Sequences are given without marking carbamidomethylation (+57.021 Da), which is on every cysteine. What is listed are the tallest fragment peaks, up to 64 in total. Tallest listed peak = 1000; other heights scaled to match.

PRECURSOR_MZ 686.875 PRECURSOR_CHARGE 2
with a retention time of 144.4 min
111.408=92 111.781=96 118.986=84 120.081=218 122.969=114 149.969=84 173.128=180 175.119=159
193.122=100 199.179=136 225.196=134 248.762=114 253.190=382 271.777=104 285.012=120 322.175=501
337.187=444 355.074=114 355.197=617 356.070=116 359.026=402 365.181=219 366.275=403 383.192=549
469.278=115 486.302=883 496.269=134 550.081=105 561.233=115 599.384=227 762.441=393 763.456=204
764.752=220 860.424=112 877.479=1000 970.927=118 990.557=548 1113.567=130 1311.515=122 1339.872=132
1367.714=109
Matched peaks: 175.119 (y1) | 486.302 (y4) | 599.384 (y5) | 762.441 (y6) | 877.479 (y7) | 990.557 (y8) | 383.192 (b4) | 496.269 (b5) | 469.278 (y4-NH3) | 365.181 (b4-H2O) | 355.197 (a4)
Best hit: [Gln->pyro-Glu]-QASIIDYLPTLR
Match probability: 99%
PTMs: cyclisation to pyroglutamate on the N-terminus | Calculated mass: 1371.7398 Da | Matched intensity: 48% | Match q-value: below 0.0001 | Protein: ATPase family AAA domain-containing protein 5 (Atad5, Q4QY64) | Location: 1773-1784 | Precursor neutral mass: 1371.735 Da | Order not shown by the fragments: Q1-I4, P9-L11

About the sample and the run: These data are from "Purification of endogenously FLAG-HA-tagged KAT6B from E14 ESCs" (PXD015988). Sample organism: Mus musculus. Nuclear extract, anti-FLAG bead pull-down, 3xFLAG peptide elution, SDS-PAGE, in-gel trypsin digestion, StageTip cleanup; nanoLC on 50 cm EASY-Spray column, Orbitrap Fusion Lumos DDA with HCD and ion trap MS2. Experimental condition: strain: E14 embryonic stem cells; material: nuclear extract; genotype: endogenous N-terminal FLAG-HA-tagged Kat6b; treatment: FLAG affinity purification, bait KAT6B; extract: anti-FLAG pull-down eluate, in-gel trypsin digest. Cleavage enzyme: trypsin. The fragmentation method was HCD, and the measurements were made on Orbitrap Fusion Lumos.